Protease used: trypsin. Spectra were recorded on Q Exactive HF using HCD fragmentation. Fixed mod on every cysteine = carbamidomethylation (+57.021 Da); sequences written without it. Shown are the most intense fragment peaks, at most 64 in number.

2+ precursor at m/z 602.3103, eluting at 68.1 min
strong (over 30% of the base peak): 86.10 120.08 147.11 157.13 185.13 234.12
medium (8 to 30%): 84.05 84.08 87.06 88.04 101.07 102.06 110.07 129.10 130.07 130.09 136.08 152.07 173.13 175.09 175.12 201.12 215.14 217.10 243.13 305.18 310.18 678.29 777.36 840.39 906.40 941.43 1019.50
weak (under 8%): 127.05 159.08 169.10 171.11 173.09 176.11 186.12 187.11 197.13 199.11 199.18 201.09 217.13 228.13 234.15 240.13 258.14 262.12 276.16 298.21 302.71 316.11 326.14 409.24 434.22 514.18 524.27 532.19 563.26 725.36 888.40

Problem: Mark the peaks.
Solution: E-H2O immonium = 84.05; K-NH3 immonium = 84.08; L/I immonium = 86.10; D immonium = 88.04; E immonium = 102.06; y1-H2O = 129.10; y1-NH3 = 130.09; y1 = 147.11; a2 = 157.13; b2 = 185.13; b3 = 298.21; y3 = 305.18; int EEG = 316.11; b4-H2O = 409.24; y4 = 434.22; y5 = 563.26; y6 = 678.29; y7 = 777.36; y8-H2O = 888.40; y8 = 906.40; y9 = 1019.50

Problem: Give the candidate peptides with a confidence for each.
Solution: ALIEVDEEGTK
Posterior probability: 99%
Could also be: none close

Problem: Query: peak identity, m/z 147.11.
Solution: At m/z 147.11 the ion is y1, which denotes the last residue (K), charge 1+.